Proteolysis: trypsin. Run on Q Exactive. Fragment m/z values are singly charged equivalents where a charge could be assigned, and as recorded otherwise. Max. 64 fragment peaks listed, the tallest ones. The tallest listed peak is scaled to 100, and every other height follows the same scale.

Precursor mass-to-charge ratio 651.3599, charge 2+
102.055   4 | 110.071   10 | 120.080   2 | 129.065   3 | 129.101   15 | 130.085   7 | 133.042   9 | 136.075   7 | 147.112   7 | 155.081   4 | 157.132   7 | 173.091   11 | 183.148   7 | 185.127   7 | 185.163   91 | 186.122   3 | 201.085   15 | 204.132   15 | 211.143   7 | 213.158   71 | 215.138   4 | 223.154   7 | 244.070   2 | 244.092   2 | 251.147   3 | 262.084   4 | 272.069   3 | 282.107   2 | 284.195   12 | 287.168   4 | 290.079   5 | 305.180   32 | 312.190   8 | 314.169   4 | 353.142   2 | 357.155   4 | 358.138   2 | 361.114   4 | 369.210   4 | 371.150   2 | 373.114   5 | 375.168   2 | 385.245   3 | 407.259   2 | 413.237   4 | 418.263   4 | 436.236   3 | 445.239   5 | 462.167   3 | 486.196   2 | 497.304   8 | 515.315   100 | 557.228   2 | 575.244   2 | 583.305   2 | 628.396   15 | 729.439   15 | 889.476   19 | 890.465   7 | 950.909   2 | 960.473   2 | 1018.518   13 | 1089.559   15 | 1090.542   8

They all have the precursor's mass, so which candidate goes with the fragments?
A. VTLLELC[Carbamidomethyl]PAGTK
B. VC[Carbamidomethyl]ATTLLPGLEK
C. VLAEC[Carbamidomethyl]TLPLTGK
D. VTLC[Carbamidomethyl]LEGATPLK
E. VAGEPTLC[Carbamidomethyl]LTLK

C, namely VLAEC[Carbamidomethyl]TLPLTGK. Matches (b and y ions) = 2 for A, 2 for B, 14 for C, 1 for D and 1 for E.

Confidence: almost certain, 99%
Assigned peaks: imm(E) = 102.055 | y1-H2O+ = 129.101 | y1-NH3+ = 130.085 | imm(C(cam)) = 133.042 | y1+ = 147.112 | int. LA-CO = 157.132 | int. AE-CO = 173.091 | int. LP-CO = 183.148 | int. LA = 185.127 | a2+ = 185.163 | y2-H2O+ = 186.122 | int. AE = 201.085 | y2+ = 204.132 | int. LP = 211.143 | b2+ = 213.158 | int. TL = 215.138 | int. C[Carbamidomethyl]T = 262.084 | int. EC[Carbamidomethyl]-H2O = 272.069 | b3+ = 284.195 | y3-H2O+ = 287.168 | int. EC[Carbamidomethyl] = 290.079 | y3+ = 305.180 | int. TLP = 312.190 | int. LAE = 314.169 | int. C[Carbamidomethyl]TL-H2O = 357.155 | int. AEC[Carbamidomethyl] = 361.114 | int. PLTG = 369.210 | int. C[Carbamidomethyl]TL = 375.168 | a4+ = 385.245 | b4+ = 413.237 | y4+ = 418.263 | y8-H2O++ = 436.236 | y8++ = 445.239 | y5-H2O+ = 497.304 | y5+ = 515.315 | y6+ = 628.396 | y7+ = 729.439 | y8+ = 889.476 | y9+ = 1018.518 | y10+ = 1089.559